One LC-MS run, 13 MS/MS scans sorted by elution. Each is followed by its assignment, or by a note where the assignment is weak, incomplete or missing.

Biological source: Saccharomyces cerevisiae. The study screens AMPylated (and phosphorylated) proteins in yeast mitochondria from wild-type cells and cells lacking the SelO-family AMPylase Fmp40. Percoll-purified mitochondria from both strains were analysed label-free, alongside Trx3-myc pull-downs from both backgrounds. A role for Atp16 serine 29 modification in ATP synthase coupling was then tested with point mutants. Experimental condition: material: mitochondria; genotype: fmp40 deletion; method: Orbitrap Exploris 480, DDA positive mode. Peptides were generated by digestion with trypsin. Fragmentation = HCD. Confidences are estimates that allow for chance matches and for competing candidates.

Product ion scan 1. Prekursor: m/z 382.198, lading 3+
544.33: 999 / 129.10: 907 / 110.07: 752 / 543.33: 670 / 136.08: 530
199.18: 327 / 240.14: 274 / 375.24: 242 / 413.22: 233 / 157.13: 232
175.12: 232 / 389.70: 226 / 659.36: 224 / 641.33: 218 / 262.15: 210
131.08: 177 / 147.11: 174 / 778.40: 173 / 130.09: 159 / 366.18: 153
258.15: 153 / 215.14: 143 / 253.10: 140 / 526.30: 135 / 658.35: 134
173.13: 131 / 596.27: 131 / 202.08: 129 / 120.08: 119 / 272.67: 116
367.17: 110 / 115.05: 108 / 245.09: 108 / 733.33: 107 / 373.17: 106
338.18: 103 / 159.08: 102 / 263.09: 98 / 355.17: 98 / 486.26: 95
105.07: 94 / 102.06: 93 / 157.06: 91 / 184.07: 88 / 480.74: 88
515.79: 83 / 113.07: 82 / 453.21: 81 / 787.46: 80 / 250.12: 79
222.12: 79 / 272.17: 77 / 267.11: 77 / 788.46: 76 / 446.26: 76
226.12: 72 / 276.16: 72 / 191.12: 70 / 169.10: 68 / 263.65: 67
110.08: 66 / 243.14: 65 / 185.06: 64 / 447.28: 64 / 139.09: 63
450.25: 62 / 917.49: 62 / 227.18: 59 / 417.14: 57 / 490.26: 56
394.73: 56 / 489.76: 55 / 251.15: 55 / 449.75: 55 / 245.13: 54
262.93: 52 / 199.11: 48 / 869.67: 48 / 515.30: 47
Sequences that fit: unknown

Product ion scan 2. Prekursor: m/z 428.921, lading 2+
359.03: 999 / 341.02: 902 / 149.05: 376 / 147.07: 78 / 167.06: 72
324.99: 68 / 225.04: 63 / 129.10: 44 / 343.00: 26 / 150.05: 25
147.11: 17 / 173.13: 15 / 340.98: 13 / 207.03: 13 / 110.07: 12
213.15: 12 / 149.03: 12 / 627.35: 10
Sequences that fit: no confident match

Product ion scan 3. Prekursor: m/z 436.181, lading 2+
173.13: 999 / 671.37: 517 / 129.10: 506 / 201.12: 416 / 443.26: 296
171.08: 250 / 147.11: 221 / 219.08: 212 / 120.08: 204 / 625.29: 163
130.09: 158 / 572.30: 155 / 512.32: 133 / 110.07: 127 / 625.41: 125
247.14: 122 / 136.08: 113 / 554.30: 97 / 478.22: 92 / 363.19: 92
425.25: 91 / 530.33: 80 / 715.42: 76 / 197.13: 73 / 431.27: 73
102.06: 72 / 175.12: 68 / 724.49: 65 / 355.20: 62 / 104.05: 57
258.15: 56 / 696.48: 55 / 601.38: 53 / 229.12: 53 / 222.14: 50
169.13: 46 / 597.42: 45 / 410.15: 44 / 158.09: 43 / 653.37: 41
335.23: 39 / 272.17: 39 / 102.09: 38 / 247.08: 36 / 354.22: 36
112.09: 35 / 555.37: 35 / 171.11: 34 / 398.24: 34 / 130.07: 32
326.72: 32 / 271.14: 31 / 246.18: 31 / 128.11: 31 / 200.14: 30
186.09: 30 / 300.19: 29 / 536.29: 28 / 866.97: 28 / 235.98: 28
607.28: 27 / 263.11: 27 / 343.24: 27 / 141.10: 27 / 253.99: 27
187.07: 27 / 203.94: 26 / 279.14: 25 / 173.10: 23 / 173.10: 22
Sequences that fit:
1. DMFDSEK, toss-up
Explained peaks: 102.06 (imm E); 104.05 (imm M); 120.08 (imm F); 129.10 (y1-18); 130.09 (y1-17); 147.11 (y1); 219.08 (a2); 247.08 (b2); 258.15 (y2-18); 363.19 (y3); 478.22 (y4); 625.29 (y5)

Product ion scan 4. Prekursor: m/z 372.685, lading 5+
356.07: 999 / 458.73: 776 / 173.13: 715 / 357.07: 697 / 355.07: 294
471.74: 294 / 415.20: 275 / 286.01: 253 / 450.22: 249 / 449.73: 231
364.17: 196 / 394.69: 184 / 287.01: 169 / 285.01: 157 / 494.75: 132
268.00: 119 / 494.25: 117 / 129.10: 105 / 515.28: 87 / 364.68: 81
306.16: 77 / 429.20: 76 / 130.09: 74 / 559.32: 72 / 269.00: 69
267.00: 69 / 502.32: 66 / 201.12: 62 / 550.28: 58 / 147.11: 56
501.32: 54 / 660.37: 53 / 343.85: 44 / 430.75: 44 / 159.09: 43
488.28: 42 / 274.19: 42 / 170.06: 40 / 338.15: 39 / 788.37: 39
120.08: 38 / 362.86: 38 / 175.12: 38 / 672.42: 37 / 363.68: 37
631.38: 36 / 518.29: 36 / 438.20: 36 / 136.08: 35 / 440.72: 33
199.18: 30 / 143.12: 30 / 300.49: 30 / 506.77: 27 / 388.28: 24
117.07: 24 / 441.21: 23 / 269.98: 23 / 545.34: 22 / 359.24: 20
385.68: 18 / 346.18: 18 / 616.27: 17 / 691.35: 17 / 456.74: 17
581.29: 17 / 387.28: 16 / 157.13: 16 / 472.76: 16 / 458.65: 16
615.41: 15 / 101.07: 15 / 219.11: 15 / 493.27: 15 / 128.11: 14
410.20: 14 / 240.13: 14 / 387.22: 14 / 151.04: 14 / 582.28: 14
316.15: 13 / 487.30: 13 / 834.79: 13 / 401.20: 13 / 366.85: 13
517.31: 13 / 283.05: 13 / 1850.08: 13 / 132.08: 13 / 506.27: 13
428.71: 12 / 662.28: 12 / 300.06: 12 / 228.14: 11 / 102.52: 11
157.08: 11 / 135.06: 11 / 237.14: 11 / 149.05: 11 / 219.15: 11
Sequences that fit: no peptide assigned

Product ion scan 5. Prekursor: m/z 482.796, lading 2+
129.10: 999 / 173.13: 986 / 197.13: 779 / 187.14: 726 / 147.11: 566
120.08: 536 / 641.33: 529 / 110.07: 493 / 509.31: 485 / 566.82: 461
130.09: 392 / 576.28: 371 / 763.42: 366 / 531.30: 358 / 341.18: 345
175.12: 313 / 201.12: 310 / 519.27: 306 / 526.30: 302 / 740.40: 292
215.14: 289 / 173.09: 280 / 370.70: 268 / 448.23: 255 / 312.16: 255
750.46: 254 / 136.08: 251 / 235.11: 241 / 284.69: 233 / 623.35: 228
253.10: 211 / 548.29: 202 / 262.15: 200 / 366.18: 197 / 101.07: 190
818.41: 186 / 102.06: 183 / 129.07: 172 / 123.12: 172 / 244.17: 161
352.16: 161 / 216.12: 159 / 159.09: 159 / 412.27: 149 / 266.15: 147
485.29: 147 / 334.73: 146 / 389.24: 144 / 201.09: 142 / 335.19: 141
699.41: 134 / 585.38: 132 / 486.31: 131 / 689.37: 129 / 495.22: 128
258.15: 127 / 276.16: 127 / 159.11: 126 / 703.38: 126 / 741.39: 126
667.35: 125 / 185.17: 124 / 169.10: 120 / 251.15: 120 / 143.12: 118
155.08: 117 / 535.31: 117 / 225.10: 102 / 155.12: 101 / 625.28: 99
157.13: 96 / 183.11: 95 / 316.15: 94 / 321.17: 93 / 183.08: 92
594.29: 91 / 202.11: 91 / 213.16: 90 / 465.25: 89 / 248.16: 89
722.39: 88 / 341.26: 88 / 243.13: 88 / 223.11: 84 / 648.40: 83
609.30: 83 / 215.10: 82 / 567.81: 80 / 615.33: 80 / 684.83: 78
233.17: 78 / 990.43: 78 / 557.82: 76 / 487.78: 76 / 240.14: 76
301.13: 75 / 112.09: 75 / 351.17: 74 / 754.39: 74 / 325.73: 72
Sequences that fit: no confident match

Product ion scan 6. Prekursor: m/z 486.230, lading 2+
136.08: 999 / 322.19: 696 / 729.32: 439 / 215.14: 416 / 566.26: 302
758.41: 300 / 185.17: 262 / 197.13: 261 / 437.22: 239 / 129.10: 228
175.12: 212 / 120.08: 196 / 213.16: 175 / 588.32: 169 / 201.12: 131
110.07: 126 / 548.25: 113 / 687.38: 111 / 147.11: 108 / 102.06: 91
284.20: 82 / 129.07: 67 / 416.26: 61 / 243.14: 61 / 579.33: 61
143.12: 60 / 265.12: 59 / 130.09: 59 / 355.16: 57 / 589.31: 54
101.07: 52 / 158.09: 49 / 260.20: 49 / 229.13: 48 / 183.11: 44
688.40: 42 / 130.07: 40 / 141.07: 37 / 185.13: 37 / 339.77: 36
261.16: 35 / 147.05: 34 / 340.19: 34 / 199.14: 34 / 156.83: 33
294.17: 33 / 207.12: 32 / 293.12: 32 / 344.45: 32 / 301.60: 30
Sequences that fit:
1. ELYEDFR, very likely
Modifications: none; Species: Saccharomyces cerevisiae
Explained peaks: 102.06 (a1); 120.08 (imm F); 136.08 (imm Y); 158.09 (y1-17); 175.12 (y1); 215.14 (a2); 243.14 (b2); 265.12 (int YE-28); 293.12 (int YE); 322.19 (y2); 437.22 (y3); 548.25 (y4-18); 566.26 (y4); 729.32 (y5)

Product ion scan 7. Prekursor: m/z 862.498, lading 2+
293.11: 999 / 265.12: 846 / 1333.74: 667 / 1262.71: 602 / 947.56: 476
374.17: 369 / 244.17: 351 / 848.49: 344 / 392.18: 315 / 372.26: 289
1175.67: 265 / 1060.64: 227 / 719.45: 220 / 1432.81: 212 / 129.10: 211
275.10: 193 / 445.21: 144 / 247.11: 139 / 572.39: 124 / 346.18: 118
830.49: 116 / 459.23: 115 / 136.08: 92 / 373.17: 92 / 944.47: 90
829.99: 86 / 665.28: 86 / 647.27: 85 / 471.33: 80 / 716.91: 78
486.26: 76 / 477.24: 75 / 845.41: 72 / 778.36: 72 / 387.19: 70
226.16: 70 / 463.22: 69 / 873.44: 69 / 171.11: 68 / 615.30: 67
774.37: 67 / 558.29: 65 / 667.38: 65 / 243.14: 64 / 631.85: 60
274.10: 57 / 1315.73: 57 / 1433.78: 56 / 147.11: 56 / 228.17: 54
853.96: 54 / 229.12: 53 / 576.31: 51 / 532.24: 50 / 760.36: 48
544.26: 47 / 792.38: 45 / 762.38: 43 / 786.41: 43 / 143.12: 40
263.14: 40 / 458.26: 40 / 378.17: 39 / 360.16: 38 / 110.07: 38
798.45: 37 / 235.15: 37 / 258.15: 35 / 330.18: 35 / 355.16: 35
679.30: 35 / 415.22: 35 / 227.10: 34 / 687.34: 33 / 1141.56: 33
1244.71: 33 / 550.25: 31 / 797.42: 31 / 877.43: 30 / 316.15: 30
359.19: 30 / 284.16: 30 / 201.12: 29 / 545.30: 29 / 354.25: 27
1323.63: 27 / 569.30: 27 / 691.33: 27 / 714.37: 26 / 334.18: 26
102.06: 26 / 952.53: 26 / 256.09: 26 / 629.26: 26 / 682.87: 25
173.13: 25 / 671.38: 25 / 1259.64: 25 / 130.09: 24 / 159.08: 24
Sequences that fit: no peptide assigned

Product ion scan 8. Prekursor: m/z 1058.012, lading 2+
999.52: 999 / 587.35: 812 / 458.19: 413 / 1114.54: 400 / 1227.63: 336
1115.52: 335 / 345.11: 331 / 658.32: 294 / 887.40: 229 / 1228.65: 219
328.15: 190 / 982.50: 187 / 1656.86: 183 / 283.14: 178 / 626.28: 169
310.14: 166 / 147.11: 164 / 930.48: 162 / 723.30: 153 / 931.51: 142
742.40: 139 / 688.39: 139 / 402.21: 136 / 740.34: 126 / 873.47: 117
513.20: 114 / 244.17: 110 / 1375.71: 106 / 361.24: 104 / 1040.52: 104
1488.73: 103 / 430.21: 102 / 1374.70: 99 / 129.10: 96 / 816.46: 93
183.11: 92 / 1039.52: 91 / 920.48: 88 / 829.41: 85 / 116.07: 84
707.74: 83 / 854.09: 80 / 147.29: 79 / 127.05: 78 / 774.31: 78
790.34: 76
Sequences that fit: no confident match

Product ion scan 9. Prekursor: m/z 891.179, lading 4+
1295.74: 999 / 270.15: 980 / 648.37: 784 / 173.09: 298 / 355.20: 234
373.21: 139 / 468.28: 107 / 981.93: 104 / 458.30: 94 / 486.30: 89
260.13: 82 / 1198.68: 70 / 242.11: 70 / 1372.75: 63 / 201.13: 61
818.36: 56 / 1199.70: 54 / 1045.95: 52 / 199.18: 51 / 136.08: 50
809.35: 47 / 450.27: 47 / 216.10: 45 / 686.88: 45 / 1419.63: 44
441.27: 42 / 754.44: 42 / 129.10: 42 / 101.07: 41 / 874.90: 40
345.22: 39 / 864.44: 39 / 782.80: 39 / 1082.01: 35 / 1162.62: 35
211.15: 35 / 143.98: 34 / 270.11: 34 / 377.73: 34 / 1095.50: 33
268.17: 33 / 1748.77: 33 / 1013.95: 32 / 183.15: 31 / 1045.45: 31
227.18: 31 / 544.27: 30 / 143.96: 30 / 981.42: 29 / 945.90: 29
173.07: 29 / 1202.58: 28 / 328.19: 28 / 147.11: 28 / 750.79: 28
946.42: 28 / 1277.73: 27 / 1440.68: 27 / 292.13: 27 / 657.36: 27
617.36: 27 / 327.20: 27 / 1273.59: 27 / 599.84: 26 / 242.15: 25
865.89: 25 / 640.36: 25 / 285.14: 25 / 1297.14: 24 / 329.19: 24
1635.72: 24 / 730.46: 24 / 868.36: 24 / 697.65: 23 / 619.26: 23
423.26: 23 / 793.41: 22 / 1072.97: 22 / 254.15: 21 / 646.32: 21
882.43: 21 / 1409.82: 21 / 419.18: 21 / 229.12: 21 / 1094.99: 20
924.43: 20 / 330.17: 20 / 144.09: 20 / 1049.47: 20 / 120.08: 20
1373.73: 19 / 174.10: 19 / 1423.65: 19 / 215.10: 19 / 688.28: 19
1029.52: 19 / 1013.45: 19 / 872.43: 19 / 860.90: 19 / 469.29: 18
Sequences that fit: unidentified
Some peaks fit a peptide that may have been co-isolated: TASLLPPNSGILGQLTAK (2+, m/z 891.02): 147.11 (y1); 173.09 (b2); 260.13 (b3); 373.21 (b4); 617.36 (y6); 1198.68 (y12); 1295.74 (y13)

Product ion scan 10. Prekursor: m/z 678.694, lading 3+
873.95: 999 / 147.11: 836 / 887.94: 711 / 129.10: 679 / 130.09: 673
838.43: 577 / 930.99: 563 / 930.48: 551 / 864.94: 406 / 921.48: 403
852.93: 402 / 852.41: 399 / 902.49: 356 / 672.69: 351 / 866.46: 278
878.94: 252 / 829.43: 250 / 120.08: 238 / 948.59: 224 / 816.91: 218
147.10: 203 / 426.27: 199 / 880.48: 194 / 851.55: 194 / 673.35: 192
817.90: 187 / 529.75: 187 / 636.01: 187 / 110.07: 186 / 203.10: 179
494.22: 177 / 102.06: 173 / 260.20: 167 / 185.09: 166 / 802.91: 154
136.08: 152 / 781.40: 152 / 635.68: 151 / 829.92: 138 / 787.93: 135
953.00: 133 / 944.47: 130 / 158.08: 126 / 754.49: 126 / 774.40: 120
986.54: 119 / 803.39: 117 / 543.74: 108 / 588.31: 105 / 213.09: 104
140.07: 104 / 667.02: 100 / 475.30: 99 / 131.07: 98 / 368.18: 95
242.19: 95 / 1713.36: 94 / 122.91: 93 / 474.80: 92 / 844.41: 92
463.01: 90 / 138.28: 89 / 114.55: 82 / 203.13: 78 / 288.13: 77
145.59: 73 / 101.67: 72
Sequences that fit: unidentified

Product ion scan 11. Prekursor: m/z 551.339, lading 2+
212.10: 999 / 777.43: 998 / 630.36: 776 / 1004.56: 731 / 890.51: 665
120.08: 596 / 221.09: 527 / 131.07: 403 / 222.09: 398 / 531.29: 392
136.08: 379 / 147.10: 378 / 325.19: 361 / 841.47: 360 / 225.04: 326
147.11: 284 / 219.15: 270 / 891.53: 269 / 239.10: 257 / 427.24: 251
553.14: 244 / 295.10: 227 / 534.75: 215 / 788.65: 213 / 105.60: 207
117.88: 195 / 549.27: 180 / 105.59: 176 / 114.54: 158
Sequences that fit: unknown

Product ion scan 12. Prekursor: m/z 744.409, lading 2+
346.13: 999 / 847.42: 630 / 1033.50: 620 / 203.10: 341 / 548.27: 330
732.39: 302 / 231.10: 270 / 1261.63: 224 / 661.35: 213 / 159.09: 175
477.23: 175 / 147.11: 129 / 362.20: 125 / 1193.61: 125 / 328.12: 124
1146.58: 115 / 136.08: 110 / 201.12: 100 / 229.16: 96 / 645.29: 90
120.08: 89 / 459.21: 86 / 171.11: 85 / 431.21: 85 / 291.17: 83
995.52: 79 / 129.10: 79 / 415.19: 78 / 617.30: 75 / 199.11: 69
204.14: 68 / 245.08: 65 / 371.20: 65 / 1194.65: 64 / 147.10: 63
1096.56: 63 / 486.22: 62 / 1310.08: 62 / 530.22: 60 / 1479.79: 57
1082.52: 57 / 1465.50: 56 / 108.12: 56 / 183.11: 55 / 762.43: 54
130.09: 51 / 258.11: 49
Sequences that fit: not identified

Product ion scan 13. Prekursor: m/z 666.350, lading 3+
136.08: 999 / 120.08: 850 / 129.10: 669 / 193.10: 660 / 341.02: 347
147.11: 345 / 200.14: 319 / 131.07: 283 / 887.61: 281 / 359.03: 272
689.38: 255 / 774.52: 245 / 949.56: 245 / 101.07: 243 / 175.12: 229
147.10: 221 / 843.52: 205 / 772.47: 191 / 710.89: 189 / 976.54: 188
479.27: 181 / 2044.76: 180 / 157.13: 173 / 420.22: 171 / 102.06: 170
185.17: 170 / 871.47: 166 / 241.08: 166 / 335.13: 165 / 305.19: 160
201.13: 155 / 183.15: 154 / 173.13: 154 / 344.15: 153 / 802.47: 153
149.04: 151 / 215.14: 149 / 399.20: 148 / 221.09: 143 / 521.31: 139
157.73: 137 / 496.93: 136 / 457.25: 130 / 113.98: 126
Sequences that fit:
1. GYNIEEVDKFLAAIESAK, very likely
Modifications: none; Species: Saccharomyces cerevisiae
Explained peaks: 102.06 (imm E); 120.08 (imm F); 129.10 (y1-18); 136.08 (imm Y); 147.11 (y1); 193.10 (a2); 200.14 (y2-18); 201.13 (y2-17); 221.09 (b2); 305.19 (y3); 335.13 (b3); 344.15 (int EVD); 689.38 (y7); 710.89 (y13(2+)); 802.47 (y8)